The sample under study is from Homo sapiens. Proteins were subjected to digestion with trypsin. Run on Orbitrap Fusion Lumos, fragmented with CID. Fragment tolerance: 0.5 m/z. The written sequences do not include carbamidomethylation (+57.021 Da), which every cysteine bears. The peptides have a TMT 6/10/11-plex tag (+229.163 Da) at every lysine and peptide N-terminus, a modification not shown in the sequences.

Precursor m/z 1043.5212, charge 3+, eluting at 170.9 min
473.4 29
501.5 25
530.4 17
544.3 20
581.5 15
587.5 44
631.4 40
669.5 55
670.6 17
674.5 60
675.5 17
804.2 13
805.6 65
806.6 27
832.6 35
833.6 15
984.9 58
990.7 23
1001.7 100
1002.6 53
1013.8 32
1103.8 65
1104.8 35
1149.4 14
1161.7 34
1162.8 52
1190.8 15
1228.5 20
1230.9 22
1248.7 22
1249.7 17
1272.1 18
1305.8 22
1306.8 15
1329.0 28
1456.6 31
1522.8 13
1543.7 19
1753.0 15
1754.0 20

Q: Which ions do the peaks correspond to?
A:
m/z 473.4: y2
m/z 501.5: y8++
m/z 530.4: y3
m/z 581.5: y9++
m/z 587.5: y4
m/z 669.5: b4
m/z 670.6: b4 iso1
m/z 674.5: y5
m/z 675.5: y5 iso1
m/z 804.2: y13++
m/z 805.6: y6
m/z 806.6: y6 iso1
m/z 832.6: b5
m/z 833.6: b5 iso1
m/z 984.9: b16++
m/z 990.7: b7
m/z 1001.7: y8
m/z 1002.6: y8 iso1
m/z 1013.8: y17++
m/z 1103.8: b8
m/z 1104.8: b8 iso1
m/z 1149.4: y20++
m/z 1161.7: y9
m/z 1162.8: b19++
m/z 1190.8: b9
m/z 1228.5: b20++
m/z 1230.9: y21++
m/z 1248.7: y10
m/z 1249.7: y10 iso1
m/z 1272.1: b21++
m/z 1305.8: b10
m/z 1306.8: b10 iso1
m/z 1329.0: b23++
m/z 1522.8: b12
m/z 1753.0: b14
m/z 1754.0: b14 iso1

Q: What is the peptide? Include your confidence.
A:
  VNLIYGTISDGCTEQSCPVMSGGPK | 0.99

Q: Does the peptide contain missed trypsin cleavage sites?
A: None present.

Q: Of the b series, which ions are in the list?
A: b4, b5, b7, b8, b9, b10, b12, b14, b16, b19, b20, b21 and b23.

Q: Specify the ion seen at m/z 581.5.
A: At m/z 581.5: y9++, corresponding to the last 9 residues (CPVMSGGPK), charge 2+.

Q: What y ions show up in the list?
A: y2, y3, y4, y5, y6, y8, y9, y10, y13, y17, y20 and y21.